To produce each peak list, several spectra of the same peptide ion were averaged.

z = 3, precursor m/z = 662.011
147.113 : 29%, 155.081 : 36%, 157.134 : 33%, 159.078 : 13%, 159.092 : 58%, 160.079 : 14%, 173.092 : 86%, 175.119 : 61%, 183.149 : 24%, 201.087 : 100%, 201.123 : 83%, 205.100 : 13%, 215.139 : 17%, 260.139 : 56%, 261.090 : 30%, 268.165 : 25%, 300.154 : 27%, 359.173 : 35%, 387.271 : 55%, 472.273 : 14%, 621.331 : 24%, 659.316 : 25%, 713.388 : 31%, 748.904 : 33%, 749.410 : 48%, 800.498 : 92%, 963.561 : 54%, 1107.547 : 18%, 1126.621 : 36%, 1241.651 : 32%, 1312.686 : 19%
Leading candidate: AETWALADYYGKLDLVR [0.99]
PTMs: none
Formula: C92H138N22O27
Explained intensity: 65%
Bonds covered: 10 of 16
Order not shown by the fragments: A1-E2, T3-W4, G11-D14, L15-V16
Interpreted peaks:
147.113 : 29% = unassigned, 155.081 : 36% = unassigned, 157.134 : 33% = unassigned, 159.078 : 13% = unassigned, 159.092 : 58% = imm W, 160.079 : 14% = unassigned, 173.092 : 86% = a2, 175.119 : 61% = y1, 183.149 : 24% = unassigned, 201.087 : 100% = b2, 201.123 : 83% = unassigned, 205.100 : 13% = unassigned, 215.139 : 17% = unassigned, 260.139 : 56% = unassigned, 261.090 : 30% = unassigned, 268.165 : 25% = unassigned, 300.154 : 27% = internal-LAD, 359.173 : 35% = internal-TWA, 387.271 : 55% = y3, 472.273 : 14% = unassigned, 621.331 : 24% = y10 2+, 659.316 : 25% = unassigned, 713.388 : 31% = y12 2+, 748.904 : 33% = y13 2+, 749.410 : 48% = y13 2+ isotope, 800.498 : 92% = y7, 963.561 : 54% = y8, 1107.547 : 18% = unassigned, 1126.621 : 36% = y9, 1241.651 : 32% = y10, 1312.686 : 19% = y11

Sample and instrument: This one is from Escherichia coli. Precursors were fragmented using HCD.